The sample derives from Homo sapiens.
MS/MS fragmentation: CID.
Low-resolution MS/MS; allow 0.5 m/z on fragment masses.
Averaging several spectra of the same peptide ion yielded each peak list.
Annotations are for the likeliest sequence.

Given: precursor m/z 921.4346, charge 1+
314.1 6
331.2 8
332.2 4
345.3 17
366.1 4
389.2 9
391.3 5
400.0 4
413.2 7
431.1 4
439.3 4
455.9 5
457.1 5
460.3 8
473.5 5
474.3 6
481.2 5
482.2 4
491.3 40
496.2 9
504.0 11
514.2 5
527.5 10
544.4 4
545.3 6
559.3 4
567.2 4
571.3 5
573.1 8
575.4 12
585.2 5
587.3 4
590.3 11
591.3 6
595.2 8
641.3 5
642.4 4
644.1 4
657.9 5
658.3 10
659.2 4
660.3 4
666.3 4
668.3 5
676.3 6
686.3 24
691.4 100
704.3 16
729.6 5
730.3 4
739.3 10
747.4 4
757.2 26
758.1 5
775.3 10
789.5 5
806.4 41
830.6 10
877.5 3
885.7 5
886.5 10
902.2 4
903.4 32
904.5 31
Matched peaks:
* 491.3 = y4
* 590.3 = y5 +V
* 691.4 = y6 +T
* 806.4 = y7 +D
* 704.3 = b6
* 775.3 = b7 +A
* 573.1 = b5-18
* 686.3 = b6-18
* 903.4 = p-18
Top hit: DDTVC(+57.02)LAK
Probability correct: 99%
Lower-ranked matches: none
Chemical formula: C37H64N10O15S
Monoisotopic mass: 920.4273 Da
Explained intensity: 43%
Backbone bonds with an ion: 6 of 7
Protein match: Serotransferrin (TF, P02787)
Order not shown by the fragments: C5-L6